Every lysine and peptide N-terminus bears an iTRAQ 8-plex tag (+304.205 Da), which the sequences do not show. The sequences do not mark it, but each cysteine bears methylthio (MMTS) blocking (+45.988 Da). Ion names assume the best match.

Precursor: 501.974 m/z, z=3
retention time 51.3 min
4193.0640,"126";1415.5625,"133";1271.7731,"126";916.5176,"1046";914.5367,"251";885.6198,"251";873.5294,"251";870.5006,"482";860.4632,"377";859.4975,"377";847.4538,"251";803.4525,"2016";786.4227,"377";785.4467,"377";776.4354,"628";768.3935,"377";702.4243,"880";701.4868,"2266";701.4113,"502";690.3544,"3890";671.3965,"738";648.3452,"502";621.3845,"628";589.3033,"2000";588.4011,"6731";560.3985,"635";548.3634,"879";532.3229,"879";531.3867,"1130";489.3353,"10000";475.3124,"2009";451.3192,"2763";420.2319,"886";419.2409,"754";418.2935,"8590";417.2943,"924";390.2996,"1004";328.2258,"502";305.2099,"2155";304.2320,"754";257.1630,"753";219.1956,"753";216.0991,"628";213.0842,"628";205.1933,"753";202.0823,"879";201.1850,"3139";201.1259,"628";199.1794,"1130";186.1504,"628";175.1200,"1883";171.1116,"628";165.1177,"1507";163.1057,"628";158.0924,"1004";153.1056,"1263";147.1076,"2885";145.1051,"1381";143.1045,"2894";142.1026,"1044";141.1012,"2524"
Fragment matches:
* 175.12 = y1 +R
* 589.30 = y5
* 690.35 = y6 +T
* 803.45 = y7 +I
* 916.52 = y8 +L
* 418.29 = b1 +L
* 489.34 = b2 +A
* 588.40 = b3 +V
* 701.49 = b4 +L
* 158.09 = y1-17
* 257.16 = y2-17
* 786.42 = y7-17
* 390.30 = a1
* 560.40 = a3
* 171.11 = int AV
* 202.08 = int NS
* 216.10 = int TN
* 328.23 = int LIT
Proposed peptide: LAVLITNSNVR - 0.99
PTMs: only the fixed ones; Theoretical neutral mass: 1502.9087 Da; Bonds covered: 7 of 10; Protein match: Galactokinase (GALK1, P51570); Position in protein: 218-228; Precursor neutral mass: 1502.900 Da

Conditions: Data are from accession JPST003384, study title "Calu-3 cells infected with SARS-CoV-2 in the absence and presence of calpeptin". Sample source (organism): Homo sapiens. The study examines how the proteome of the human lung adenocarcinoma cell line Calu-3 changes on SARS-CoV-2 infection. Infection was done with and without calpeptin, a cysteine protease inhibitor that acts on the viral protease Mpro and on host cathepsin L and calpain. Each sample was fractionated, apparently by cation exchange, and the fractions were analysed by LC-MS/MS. Recorded for this sample: strain: Calu-3; material: cells. Digestion was done with trypsin. Acquisition instrument: TripleTOF 5600.